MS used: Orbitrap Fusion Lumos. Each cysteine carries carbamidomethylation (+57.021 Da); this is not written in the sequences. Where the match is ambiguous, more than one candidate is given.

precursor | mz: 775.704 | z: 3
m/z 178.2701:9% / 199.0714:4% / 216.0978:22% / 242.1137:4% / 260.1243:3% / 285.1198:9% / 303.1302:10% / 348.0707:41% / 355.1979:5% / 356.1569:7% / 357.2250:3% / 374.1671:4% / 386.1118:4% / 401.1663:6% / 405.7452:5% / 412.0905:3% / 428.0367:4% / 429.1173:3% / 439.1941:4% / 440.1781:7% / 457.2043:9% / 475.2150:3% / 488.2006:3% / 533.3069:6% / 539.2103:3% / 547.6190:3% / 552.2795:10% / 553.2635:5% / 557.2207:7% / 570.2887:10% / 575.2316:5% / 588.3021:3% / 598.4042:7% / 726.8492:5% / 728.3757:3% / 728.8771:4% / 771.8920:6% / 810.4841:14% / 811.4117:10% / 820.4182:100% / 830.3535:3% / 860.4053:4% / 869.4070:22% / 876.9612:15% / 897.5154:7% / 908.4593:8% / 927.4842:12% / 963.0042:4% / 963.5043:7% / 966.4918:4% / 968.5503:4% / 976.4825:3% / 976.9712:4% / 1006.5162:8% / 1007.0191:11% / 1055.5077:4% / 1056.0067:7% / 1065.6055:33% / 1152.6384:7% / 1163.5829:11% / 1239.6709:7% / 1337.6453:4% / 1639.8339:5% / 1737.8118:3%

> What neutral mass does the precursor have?
2324.090 Da, which is the difference m/z − 1.00728 multiplied by 3.

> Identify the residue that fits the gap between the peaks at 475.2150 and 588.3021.
Measured gap 113.0871 versus residue mass 113.0841: a match to leucine or isoleucine (L/I).

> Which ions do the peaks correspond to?
820.4182: y16-H3PO4(2+)
1065.6055: y10-H3PO4
869.4070: y16(2+)
216.0978: b2
876.9612: y17-H3PO4(2+)
810.4841: y7-H3PO4
927.4842: y18-H3PO4(2+)
1007.0191: y20-H3PO4(2+) iso1
1163.5829: y10
570.2887: b6-H2O
811.4117: y6
303.1302: b3
457.2043: b5-H2O
285.1198: b3-H2O
1006.5162: y20-H3PO4(2+)
908.4593: y7
598.4042: y5-H3PO4
1152.6384: y11-H3PO4
963.5043: y19-H3PO4(2+) iso1
1239.6709: y12-H3PO4
897.5154: y8-H3PO4
1056.0067: y20(2+) iso1
356.1569: b4-H2O
533.3069: y10-H3PO4(2+)
401.1663: int(PSSE)
771.8920: y15-H3PO4(2+)
405.7452: y7-H3PO4(2+)
575.2316: int(PSSESS)
1639.8339: y16-H3PO4
242.1137: int(SAT-H2O)
728.8771: y14-H3PO4(2+) iso1
1055.5077: y20(2+)
963.0042: y19-H3PO4(2+)
199.0714: b2-NH3
968.5503: y9-H3PO4
374.1671: b4
860.4053: y16-H2O(2+)
1337.6453: y12
1737.8118: y16
728.3757: y14-H3PO4(2+)
588.3021: b6
475.2150: b5
260.1243: int(SAT)
488.2006: int(PSSES)
357.2250: y3-H3PO4

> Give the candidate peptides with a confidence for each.
TNSATLPSSESSPASPDLKLS(+79.97)R
Conf.: 0.99